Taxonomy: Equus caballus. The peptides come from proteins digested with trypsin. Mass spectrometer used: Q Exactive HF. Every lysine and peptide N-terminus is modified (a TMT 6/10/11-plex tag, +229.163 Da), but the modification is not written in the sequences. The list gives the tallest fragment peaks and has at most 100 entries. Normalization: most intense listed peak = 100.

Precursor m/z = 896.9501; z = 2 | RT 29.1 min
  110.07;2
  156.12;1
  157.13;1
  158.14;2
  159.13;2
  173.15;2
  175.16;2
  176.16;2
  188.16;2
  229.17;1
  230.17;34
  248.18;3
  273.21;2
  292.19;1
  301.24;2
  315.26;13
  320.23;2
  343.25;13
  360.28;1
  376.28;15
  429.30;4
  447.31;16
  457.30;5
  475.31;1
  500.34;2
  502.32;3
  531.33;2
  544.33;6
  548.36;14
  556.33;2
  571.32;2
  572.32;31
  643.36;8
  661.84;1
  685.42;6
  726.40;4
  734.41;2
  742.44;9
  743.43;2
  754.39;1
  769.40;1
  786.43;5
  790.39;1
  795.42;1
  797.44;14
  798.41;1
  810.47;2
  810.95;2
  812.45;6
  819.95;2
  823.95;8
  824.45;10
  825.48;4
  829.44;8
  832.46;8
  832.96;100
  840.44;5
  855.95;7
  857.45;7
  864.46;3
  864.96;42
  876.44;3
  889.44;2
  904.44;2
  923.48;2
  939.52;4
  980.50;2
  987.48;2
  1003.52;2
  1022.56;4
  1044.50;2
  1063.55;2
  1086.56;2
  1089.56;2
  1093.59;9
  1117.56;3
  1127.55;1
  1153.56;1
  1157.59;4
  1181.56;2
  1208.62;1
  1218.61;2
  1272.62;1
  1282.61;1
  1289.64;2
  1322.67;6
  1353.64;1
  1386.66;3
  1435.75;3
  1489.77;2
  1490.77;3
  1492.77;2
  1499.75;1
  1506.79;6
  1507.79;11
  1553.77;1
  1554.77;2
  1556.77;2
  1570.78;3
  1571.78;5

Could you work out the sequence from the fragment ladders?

The precursor, m/z 896.9501 with charge state 2+, has neutral mass 1791.886 Da.

Beginning at water plus a proton (19.018), read the y ions from the C-terminus:
y1 376.28: +357.26 = K(+229.16)
y2 447.31: +71.03 = A
y3 548.36: +101.05 = T
y4 685.42: +137.06 = H
y5 742.44: +57.02 = G
y7 1003.52: +261.08 = a gap, perhaps M(+15.99) + N
The last y ion falls 789.37 short of MH+, which corresponds to residues left unassigned

From the N-terminus, the b series, with one proton (1.007) as its origin:
b1 343.25: +342.24 = L/I with the terminal +229.16
b2 457.30: +114.05 = N
b3 572.32: +115.02 = D
b4 643.36: +71.04 = A
b5 790.39: +147.03 = M(+15.99)
b6 904.44: +114.05 = N

Joining the ladders at b 904.44 and y 742.44: 147.02 = M(+15.99)

Answer: the peptide is INDAM[+15.9949]NM[+15.9949]GHTAK, with calculated mass 1791.901 Da. The steps do not tell L from I, so the letters chosen there are not shown by the ladders.

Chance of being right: 0.99
Peak assignments:
y1	376.28
y2	447.31
y3	548.36
y4	685.42
y5	742.44
y7	1003.52
b1	343.25
b2	457.30
b3	572.32
b4	643.36
b5	790.39
b6	904.44
y3-NH3	531.33
y6-CH4SO	825.48
y7-CH4SO	939.52
y8-CH4SO	1086.56
y9-CH4SO	1157.59
y10-CH4SO	1272.62
y11-CH4SO	1386.66
b5-CH4SO	726.40
b6-CH4SO	840.44
b7-CH4SO	987.48
b8-CH4SO	1044.50
b9-CH4SO	1181.56
b10-CH4SO	1282.61
b11-CH4SO	1353.64
a1	315.26
a2	429.30
a3	544.33
a6	876.44
prec-CH4SO++	864.96
immonium H	110.07
whole tag	230.17